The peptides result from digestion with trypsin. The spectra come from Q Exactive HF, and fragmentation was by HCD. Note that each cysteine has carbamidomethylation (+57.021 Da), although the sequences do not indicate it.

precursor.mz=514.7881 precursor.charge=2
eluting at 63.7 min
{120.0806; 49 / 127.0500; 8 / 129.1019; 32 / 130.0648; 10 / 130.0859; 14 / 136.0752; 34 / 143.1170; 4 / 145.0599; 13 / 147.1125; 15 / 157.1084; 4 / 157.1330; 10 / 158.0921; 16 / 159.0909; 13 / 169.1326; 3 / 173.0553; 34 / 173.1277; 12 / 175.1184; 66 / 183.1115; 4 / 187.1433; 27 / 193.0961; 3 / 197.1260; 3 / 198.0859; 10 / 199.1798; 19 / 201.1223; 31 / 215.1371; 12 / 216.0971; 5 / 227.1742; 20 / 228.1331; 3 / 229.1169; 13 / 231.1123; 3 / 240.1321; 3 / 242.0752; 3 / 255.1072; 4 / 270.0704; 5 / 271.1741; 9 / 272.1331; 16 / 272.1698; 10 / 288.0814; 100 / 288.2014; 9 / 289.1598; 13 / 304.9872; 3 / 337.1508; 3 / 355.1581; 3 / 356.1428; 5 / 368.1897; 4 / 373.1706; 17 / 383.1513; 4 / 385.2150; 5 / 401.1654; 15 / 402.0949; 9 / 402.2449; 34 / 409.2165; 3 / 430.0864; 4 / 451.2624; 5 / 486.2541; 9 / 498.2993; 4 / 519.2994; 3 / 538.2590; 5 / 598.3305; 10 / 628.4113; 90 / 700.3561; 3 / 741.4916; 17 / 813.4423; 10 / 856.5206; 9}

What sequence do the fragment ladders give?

Precursor at m/z 514.7881 and 2+, hence neutral mass 1027.562 Da.

Reading the y ions from the C-terminus, with water plus a proton (19.018) as the start:
y1 175.1184: +156.1006 = R
y2 289.1598: +114.0414 = N
y3 402.2449: +113.0851 = L/I
y5 628.4113: +226.1664 = a gap consistent with L/I + L/I
y6 741.4916: +113.0803 = L/I
y7 856.5206: +115.0290 = D
From the last y ion to the whole peptide (MH+): 172.05 = possibly D + G

b series, read from the N-terminus, starting from a proton (1.007):
b2 173.0553: +172.0480 = possibly D + G
b3 288.0814: +115.0261 = D
b4 401.1654: +113.0840 = L/I

From these steps alone: [172.0480 Da]DL[226.1664 Da]LNR. L is written for L/I.

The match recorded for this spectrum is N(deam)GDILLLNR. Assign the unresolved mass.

The gap of 172.0480 is N(deam)G, calculated 172.048.
The gap of 226.1664 is LL, calculated 226.168.
The peptide's calculated mass is 1027.566 Da.

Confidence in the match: confident, 99%
Fragment ions: 145.0599: a2 | 157.1084: y1-H2O | 158.0921: y1-NH3 | 173.0553: b2 | 175.1184: y1 | 199.1798: internal IL-CO | 201.1223: internal DI-CO | 227.1742: internal IL | 228.1331: internal LN | 229.1169: internal DI | 270.0704: b3-H2O | 272.1331: y2-NH3 | 288.0814: b3 | 289.1598: y2 | 373.1706: a4 | 383.1513: b4-H2O | 385.2150: y3-NH3 | 401.1654: b4 | 402.2449: y3 | 498.2993: y4-NH3 | 628.4113: y5 | 741.4916: y6 | 856.5206: y7